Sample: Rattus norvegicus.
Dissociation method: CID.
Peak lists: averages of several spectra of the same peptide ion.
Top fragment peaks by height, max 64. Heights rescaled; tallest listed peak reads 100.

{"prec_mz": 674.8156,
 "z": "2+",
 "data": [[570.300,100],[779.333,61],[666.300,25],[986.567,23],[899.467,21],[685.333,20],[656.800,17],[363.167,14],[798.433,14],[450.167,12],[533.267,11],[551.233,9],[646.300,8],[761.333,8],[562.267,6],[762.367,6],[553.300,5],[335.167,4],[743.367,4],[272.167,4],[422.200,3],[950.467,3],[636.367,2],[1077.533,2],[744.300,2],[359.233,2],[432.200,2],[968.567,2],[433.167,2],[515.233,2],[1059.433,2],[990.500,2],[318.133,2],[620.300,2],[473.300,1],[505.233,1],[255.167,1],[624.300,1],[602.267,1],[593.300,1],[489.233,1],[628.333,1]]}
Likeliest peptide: Q[-17.0265]NHSTLDPNSPR
Probability: 0.99
Modified residues: cyclisation to pyroglutamate on Q1 | Chemical formula: C55H85N19O21 | Calculated mass: 1347.6167 Da
Peak identities: 272.17 [y2], 450.17 [b4], 551.23 [b5], 562.27 [y10^2+], 570.30 [y5], 646.30 [b6-18], 666.30 [p-17^2+], 685.33 [y6], 761.33 [b7-18], 779.33 [b7], 798.43 [y7], 899.47 [y8], 1059.43 [b10-18]